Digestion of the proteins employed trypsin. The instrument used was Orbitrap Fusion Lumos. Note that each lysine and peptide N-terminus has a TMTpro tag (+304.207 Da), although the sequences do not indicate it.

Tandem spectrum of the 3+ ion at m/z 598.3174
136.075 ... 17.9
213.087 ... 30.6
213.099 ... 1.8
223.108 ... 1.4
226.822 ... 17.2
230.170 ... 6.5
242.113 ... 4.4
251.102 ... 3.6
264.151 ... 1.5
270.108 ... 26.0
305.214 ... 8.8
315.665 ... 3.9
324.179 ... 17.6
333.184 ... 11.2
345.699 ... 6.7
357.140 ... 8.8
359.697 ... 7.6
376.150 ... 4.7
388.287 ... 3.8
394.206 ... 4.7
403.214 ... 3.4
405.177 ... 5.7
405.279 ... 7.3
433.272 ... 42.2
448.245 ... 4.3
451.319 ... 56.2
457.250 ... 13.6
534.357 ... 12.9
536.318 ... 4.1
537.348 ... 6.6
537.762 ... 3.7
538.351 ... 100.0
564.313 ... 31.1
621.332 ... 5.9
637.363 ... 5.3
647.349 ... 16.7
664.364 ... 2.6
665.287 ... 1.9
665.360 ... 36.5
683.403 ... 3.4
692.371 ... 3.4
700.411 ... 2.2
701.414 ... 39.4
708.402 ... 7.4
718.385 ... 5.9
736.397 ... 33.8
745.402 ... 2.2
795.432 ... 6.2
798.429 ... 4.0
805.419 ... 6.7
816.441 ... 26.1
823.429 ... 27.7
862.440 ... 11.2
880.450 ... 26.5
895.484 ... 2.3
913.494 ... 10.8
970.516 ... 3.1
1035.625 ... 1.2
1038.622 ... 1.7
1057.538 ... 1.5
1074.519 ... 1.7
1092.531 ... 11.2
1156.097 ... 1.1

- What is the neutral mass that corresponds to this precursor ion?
  Subtract 1.00728 from the m/z and multiply the result by 3: 1791.930 Da.

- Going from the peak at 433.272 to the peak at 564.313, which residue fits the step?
  The match is methionine (M): gap 131.041, residue mass 131.040.

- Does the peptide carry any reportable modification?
  No, none.

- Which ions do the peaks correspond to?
  136.075 is imm(Y), 213.087 is internal-PD, 223.108 is internal-YS-CO, 242.113 is internal-SGP, 251.102 is internal-YS, 270.108 is internal-GPD, 305.214 is whole tag, 357.140 is internal-SGPD, 376.150 is internal-PDY, 405.279 is a(1), 433.272 is b(1), 448.245 is y(5)-H2O++, 451.319 is y(1), 457.250 is y(5)++, 536.318 is a(2), 538.351 is y(2), 564.313 is b(2), 637.363 is a(3), 647.349 is b(3)-H2O, 665.360 is b(3), 683.403 is y(3)-H2O, 701.414 is y(3), 708.402 is a(4), 718.385 is b(4)-H2O, 736.397 is b(4), 795.432 is a(5), 798.429 is y(4)-H2O, 805.419 is b(5)-H2O, 816.441 is y(4), 823.429 is b(5), 862.440 is b(6)-H2O, 880.450 is b(6), 895.484 is y(5)-H2O, 913.494 is y(5), 970.516 is y(6), 1057.538 is y(7), 1074.519 is b(8)-H2O, 1092.531 is b(8)

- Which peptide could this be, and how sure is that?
  QMTASGPDYSK, 99%

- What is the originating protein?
  Prepilin-type N-terminal cleavage/methylation domain-containing protein (Bd2724, Q6MJP6), residues 187 to 197.

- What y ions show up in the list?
  y1, y2, y3, y4, y5, y6 and y7.

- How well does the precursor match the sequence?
  A theoretical m/z of 598.3180 puts the error at -1.0 ppm.

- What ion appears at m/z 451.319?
  The identity of the m/z 451.319 peak is y(1): the last residue (K), charge 1+.